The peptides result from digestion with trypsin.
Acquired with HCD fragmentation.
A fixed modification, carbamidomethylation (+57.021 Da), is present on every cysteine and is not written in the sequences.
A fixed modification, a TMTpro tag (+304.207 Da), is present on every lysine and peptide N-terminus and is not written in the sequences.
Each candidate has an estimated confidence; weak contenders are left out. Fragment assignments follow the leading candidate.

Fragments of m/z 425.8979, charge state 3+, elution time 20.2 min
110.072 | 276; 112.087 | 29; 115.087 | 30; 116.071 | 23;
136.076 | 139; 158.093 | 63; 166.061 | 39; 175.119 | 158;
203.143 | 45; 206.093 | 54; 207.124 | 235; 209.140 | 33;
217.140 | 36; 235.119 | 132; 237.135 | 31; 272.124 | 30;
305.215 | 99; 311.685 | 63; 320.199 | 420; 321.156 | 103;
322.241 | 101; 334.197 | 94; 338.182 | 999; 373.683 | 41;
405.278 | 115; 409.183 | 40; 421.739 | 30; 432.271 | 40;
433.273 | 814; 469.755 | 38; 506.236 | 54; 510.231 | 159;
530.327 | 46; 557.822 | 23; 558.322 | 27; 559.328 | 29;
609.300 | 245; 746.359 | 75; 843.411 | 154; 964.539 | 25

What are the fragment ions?
ion	m/z
y1 +R	175.12
y2 +Y	338.18
y4 +GD	510.23
y5 +V	609.30
y6 +H	746.36
y6^2+	373.68
y7 +P	843.41
b1 +Q	433.27
b2 +P	530.33
b3^2+ +H	334.20
b6^2+ +VGD	469.76
y1-NH3	158.09
y2-NH3	321.16
a1	405.28
internal PH-CO	207.12
internal HV-CO	209.14
internal PH	235.12
internal HV	237.14
internal VGD	272.12
internal HVGD	409.18
internal PHVGD	506.24
Imm-H	110.07
Imm-R-NH3	112.09
Imm-Y	136.08
tag ion	305.22

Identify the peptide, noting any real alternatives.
{"QPHVGDYR": "99%"}

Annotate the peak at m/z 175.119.
The annotation at m/z 175.119 is y1, which stands for the last residue (R), charge 1+.

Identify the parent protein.
Proteasome activator complex subunit 1 (PSME1, Q06323, Homo sapiens), residues 191 to 198.